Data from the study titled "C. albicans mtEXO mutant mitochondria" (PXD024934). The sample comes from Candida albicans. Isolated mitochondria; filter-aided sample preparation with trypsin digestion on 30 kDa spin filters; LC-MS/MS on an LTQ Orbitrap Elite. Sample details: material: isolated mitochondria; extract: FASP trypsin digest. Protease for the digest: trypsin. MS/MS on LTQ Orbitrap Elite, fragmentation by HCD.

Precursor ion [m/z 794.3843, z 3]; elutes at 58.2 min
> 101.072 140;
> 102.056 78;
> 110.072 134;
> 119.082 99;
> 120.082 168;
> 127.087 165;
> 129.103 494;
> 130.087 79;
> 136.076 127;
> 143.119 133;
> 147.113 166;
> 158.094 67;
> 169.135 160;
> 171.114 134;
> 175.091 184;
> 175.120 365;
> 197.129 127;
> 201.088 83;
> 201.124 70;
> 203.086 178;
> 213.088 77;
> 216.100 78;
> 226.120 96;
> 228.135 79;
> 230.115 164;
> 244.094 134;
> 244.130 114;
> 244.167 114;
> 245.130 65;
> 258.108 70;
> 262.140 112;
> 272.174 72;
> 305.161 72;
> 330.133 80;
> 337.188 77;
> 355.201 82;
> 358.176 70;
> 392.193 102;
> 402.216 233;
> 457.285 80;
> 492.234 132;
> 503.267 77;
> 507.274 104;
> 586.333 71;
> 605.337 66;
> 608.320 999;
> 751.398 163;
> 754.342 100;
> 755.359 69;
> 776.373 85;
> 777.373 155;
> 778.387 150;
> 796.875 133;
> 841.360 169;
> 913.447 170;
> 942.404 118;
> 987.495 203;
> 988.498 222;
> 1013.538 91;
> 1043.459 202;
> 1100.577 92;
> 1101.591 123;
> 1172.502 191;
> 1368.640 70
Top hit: VADKNELKDPVETTSFDTEDK (90%)
PTMs: none | Molecular formula: C101H161N25O41 | Monoisotopic mass: 2380.1282 Da | Precursor mass error: +1.2 ppm | Cleavages seen: 10 of 20 | Protein: Phospholipid:diacylglycerol acyltransferase (LRO1, A0A1D8PCB0)
Marked peaks: 102.056 [E immonium]; 120.082 [F immonium]; 129.103 [y1-H2O+]; 130.087 [y1-NH3+]; 143.119 [a2+]; 147.113 [y1+]; 171.114 [b2+]; 244.130 [y2-H2O+]; 262.140 [y2+]; 358.176 [DKN internal]; 492.234 [y4+]; 507.274 [b9++]; 605.337 [b11++]; 754.342 [y6+]; 841.360 [y7+]; 942.404 [y8+]; 987.495 [b18-NH3++]; 1013.538 [b9+]; 1043.459 [y9+]; 1172.502 [y10+]; 1368.640 [y12+]